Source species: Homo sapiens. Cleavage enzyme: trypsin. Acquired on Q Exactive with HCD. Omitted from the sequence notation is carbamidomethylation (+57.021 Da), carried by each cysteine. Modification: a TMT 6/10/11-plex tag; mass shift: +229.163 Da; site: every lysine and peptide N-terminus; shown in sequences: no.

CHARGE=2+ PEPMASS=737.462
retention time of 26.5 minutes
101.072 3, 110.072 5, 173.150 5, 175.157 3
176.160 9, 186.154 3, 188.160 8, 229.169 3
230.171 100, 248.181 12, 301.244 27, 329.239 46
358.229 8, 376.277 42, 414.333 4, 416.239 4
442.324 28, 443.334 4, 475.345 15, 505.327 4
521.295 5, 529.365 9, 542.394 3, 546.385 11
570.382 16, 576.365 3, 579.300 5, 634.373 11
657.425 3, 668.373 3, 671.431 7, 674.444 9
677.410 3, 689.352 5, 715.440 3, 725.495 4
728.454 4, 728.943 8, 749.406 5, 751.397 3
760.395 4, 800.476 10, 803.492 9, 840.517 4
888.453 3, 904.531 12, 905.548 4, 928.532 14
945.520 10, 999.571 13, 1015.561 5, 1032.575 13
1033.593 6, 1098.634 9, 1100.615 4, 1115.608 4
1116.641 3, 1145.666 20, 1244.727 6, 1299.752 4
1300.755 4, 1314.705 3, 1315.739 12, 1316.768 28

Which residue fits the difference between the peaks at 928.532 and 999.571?
The residue mass of alanine (A) is 71.037, which matches the gap of 71.039.

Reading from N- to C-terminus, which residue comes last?
Lysine, K.

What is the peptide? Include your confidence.
#1 VLQTEQAVK: very likely, 90%

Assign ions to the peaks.
m/z 101.072: immonium Q
m/z 230.171: intact tag
m/z 301.244: a1
m/z 329.239: b1
m/z 376.277: y1
m/z 414.333: a2
m/z 442.324: b2
m/z 475.345: y2
m/z 542.394: a3
m/z 546.385: y3
m/z 570.382: b3
m/z 671.431: b4
m/z 674.444: y4
m/z 728.454: precursor-H2O^2
m/z 728.943: precursor-NH3^2
m/z 800.476: b5
m/z 803.492: y5
m/z 904.531: y6
m/z 928.532: b6
m/z 999.571: b7
m/z 1015.561: y7-NH3
m/z 1098.634: b8
m/z 1145.666: y8

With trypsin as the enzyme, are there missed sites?
None were missed.

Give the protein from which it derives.
Mth938 domain-containing protein (AAMDC, Q9H7C9), residues 94 to 102.